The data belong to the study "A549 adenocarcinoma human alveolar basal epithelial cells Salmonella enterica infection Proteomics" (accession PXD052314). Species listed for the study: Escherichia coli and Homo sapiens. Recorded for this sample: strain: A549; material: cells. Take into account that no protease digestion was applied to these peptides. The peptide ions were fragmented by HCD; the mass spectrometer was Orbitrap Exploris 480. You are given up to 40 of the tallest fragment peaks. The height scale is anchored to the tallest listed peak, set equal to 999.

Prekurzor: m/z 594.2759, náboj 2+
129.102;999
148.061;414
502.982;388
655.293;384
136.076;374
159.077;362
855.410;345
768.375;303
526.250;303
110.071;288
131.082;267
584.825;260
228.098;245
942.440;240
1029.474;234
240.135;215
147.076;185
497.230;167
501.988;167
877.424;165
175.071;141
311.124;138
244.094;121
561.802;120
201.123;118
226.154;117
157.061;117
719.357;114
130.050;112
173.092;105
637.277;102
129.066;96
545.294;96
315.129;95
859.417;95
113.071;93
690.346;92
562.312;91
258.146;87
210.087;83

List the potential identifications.
1. ASSSSLEKSYE (confident)

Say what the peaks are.
y1-H2O+	130.050
a2+	131.082
immonium Y	136.076
internal-SS-CO	147.076
y1+	148.061
internal-SS-H2O	157.061
b2+	159.077
internal-SS	175.071
internal-SL	201.123
b3-H2O+	228.098
internal-EK-H2O	240.135
internal-EK	258.146
y2+	311.124
b4-H2O+	315.129
y4+	526.250
y5-H2O+	637.277
y5+	655.293
y6+	768.375
y7+	855.410
b9-H2O+	859.417
b9+	877.424
y8+	942.440
y9+	1029.474

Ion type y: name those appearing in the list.
y1, y2, y4, y5, y6, y7, y8 and y9.

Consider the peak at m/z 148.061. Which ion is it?
The peak at m/z 148.061 is y1+: the last residue (E), charge 1+.